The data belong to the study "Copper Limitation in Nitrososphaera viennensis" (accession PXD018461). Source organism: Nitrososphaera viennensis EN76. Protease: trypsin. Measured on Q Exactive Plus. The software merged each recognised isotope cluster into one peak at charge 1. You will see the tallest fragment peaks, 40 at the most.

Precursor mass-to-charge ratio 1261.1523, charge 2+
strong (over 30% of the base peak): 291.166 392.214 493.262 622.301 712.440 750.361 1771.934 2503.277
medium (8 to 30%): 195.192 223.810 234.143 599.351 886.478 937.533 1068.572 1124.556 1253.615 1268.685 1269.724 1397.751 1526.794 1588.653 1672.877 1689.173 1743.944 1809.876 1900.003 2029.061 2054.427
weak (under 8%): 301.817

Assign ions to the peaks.
234.143  y2
291.166  y3
392.214  y4
493.262  y5
622.301  y6
750.361  y7
1124.556  y10
1253.615  y11
1809.876  y16
599.351  b5
712.440  b6
937.533  b8
1068.572  b9
1268.685  b11
1397.751  b12
1672.877  b14
1771.934  b15
886.478  b15^2+
1900.003  b16
2029.061  b17
1743.944  a15

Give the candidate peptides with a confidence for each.
ILSERIPQMTVEQFVQETTGSK (confidence 0.99)

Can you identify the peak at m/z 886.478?
The signal at m/z 886.478 corresponds to b15^2+, namely the first 15 residues (ILSERIPQMTVEQFV), charge 2+.

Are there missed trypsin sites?
Cleavage did not occur after R5; the total is 1.

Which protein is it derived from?
30S ribosomal protein S3ae (rps3ae, A0A060HH27), residues 152 to 173.